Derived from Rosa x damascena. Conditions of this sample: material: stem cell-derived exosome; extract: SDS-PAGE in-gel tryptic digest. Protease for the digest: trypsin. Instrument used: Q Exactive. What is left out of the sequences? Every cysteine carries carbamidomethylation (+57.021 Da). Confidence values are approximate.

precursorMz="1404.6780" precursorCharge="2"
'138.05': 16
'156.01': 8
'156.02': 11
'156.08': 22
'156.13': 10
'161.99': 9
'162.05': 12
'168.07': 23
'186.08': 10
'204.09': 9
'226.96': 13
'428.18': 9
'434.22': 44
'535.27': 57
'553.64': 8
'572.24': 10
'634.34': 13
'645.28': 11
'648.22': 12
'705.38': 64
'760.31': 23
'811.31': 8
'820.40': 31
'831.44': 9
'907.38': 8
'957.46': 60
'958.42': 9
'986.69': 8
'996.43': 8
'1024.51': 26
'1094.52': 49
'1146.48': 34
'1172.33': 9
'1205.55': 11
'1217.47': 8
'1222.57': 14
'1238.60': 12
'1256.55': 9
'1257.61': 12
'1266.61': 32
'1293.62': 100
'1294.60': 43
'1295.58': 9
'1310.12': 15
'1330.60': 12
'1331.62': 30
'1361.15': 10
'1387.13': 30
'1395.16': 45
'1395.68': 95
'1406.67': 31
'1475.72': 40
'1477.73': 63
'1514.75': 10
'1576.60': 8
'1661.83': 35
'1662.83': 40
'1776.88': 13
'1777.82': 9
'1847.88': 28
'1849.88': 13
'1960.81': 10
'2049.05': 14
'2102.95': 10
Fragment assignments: 434.22: y4 | 535.27: y5 | 634.34: y6 | 705.38: y7 | 820.40: y8 | 957.46: y9 | 1094.52: y10 | 1222.57: y11 | 1293.62: y12 | 1477.73: y14 | 1661.83: y16 | 831.44: y16^2+ | 1776.88: y17 | 1024.51: y20^2+ | 1310.12: y26^2+ | 645.28: b7 | 760.31: b8 | 1146.48: b12 | 1330.60: b14 | 1514.75: b16 | 2102.95: b21 | 1266.61: b26^2+ | 1205.55: y11-NH3 | 1257.61: b26-H2O^2+ | 1395.16: parent-H2O^2+ | 1395.68: parent-NH3^2+ | 428.18: internal PNTD | 1331.62: b14 13C | 1662.83: y16 13C
Peptide call: STSGPNTDSLADALAIAQHHDAVTGTEK isolated at M+1 (prob. 0.99)
Molecular formula: C116H187N35O46
Monoisotopic mass: 2806.3369 Da
Protein: alpha-mannosidase (RchiOBHm_Chr2g0176481, A0A2P6S6P6)
Location: 391-418
Neutral mass: 2807.341 Da (M+1 peak)